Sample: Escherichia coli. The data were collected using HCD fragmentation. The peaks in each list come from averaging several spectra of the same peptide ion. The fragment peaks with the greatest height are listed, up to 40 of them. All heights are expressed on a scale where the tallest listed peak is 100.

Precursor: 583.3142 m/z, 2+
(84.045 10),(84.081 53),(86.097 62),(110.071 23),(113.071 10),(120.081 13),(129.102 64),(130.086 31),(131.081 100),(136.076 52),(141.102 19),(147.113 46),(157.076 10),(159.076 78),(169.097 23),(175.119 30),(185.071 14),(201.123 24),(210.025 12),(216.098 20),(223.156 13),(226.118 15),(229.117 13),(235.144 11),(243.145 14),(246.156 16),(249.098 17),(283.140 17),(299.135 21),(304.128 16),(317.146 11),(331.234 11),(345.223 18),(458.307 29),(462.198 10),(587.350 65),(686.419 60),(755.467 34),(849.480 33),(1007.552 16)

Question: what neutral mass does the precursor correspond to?
That works out to 1164.614 Da: (m/z − 1.00728) × 2.

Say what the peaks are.
131.081 a2
159.076 b2
587.350 y5
86.097 imm L/I
686.419 y6
136.076 imm Y
849.480 y7
175.119 y1
458.307 y4
201.123 internal-VQ[+0.9840]-CO
299.135 b4-H2O
216.098 b3
345.223 y3
246.156 y2
1007.552 y9
229.117 internal-VQ[+0.9840]
317.146 b4
462.198 b5-H2O

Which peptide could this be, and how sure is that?
SAGTYVQ[+0.9840]IVAR - 0.99